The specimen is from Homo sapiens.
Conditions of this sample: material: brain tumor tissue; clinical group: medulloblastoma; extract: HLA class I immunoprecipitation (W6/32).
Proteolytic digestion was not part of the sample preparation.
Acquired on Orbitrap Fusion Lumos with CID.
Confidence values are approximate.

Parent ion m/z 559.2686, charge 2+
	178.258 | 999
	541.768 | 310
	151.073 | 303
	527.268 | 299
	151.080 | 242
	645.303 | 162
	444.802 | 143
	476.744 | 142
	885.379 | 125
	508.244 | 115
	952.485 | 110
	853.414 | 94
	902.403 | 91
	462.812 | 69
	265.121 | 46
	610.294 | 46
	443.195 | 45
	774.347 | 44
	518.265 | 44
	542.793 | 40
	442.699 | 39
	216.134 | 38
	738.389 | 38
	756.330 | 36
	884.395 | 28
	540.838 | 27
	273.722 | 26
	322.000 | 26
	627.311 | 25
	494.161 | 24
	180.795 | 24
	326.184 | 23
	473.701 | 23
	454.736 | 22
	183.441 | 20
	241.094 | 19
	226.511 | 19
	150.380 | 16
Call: SKQEHKDVM[+15.9949]
Confidence: firm
Mods: oxidation on M9
Formula: C45H76N14O17S
Calculated monoisotopic mass: 1116.5234 Da
Precursor mass error: -0.6 ppm
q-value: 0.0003
Neutral mass: 1116.523 Da
Order taken from the database: S1-K2
Interpreted peaks:
216.13: b2+
265.12: y2+
326.18: b3-H2O+
442.70: y7-H2O++
443.20: y7-NH3++
476.74: b8++
508.24: y4+
527.27: precursor-CH4SO++
610.29: b5+
645.30: y5+
738.39: b6+
756.33: y6-H2O+
774.35: y6+
853.41: b7+
884.40: y7-H2O+
885.38: y7-NH3+
902.40: y7+
952.49: b8+